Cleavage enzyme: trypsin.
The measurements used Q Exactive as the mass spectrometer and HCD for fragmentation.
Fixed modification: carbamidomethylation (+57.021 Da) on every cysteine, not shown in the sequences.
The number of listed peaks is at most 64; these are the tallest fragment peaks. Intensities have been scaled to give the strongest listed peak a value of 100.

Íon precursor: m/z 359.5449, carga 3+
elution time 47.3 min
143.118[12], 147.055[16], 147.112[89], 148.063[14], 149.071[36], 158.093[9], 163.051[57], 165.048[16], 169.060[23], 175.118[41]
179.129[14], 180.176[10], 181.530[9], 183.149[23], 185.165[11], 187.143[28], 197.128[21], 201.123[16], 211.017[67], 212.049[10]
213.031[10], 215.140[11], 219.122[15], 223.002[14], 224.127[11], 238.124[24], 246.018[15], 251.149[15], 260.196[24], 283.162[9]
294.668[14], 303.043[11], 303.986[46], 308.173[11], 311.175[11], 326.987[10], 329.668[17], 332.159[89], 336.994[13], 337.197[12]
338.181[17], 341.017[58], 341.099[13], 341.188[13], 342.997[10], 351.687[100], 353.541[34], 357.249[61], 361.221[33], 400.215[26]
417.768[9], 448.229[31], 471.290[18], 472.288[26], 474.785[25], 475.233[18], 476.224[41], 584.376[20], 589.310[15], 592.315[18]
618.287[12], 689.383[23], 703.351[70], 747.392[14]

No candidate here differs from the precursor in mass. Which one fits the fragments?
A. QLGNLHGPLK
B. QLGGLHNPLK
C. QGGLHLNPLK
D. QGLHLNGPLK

C, QGGLHLNPLK. How many b and y ions match? 5 for A, 7 for B, 9 for C and 5 for D.

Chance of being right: 0.99
Peak identities:
147.11  y1
260.20  y2
357.25  y3
179.13  y3²⁺
471.29  y4
584.38  y5
361.22  y6²⁺
417.77  y7²⁺
474.79  y9²⁺
169.06  b2-NH3
338.18  b4-H2O
476.22  b5-NH3
238.12  b5-H2O²⁺
589.31  b6-NH3
294.67  b6-H2O²⁺
703.35  b7-NH3
351.69  b7-H2O²⁺
400.22  b8-H2O²⁺
158.09  a2
353.54  p-H2O³⁺
251.15  LH internal
308.17  GLH internal